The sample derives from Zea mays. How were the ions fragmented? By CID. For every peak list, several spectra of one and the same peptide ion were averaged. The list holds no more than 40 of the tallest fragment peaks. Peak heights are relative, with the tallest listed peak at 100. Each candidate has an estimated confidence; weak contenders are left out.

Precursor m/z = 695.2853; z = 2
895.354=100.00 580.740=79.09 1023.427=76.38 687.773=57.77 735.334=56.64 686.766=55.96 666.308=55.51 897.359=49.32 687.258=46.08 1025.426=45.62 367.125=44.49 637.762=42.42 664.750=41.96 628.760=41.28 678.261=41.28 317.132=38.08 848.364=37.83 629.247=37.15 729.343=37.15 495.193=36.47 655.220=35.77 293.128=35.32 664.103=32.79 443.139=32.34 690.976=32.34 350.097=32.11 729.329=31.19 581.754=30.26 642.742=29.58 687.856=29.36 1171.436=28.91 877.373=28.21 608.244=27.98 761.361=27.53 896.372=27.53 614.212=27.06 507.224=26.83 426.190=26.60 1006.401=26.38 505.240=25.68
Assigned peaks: y4 = 507.224, y6 = 735.334, y7 = 895.354, y8 = 1023.427, y9++ = 580.740, y10++ = 637.762, b3 = 367.125, b4 = 495.193, b5 = 655.220, b10++ = 608.244, y7-H2O = 877.373, y8-NH3 = 1006.401, y10-H2O++ = 628.760, y10-NH3++ = 629.247, b3-NH3 = 350.097, parent-NH3++ = 686.766, parent-NH3++ 13C = 687.258, y7 13C = 896.372
Candidate: DNHQC[Carbamidomethyl]VENSMR
Assignment confidence: 0.99
Lower-ranked matches: none
PTMs: carbamidomethylation on C5
Molecular formula: C52H84N20O21S2
Monoisotopic mass: 1388.5561 Da
Bonds covered: 7 of 10
Order not shown by the fragments: V6-E7, N8-M10